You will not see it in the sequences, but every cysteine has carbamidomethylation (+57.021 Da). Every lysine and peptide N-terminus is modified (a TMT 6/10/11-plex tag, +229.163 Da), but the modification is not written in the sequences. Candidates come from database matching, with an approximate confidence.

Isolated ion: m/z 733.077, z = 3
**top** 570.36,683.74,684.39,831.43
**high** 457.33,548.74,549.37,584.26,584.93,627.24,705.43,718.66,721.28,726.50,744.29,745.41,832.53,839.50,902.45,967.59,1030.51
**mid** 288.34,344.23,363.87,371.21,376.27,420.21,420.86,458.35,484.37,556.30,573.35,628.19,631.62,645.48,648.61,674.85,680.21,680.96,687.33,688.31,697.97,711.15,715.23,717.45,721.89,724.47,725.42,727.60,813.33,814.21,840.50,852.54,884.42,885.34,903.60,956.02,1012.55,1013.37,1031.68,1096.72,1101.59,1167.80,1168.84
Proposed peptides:
#1 AALAAVLQEAQASGNDGLLR | high, 99%
Formula: C91[13C]4H162N27[15N]O31 | Bond coverage: 11 of 19 | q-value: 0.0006 | Protein match: Caspase recruitment domain-containing protein 6 (PAPYR_1984, A0ABQ8USW0) | Position in protein: 1444-1463
Peaks accounted for:
mz,ion
573.35,y5
687.33,y6
744.29,y7
831.43,y8
902.45,y9
1030.51,y10
1101.59,y11
627.24,b5
726.50,b6
839.50,b7
967.59,b8
1096.72,b9
1167.80,b10
584.26,b10++
648.61,b11++
684.39,b12++
884.42,y9-H2O
674.85,b12-H2O++
457.33,a3
363.87,b6++ or y7-H2O++
1012.55,b19++ or y10-H2O
688.31,y6 iso1
745.41,y7 iso1
832.53,y8 iso1
840.50,b7 iso1
885.34,y9-H2O iso1
903.60,y9 iso1
1031.68,y10 iso1

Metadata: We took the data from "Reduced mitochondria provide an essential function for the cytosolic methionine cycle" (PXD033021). Sample from Paratrimastix pyriformis. Recorded for this sample: material: cells; tmt channels: differential centrifugation subcellular fractions (LOPIT). Enzyme used for proteolysis: trypsin. Spectra were recorded on Orbitrap Fusion using CID fragmentation. Low-resolution MS/MS; allow 0.5 m/z on fragment masses.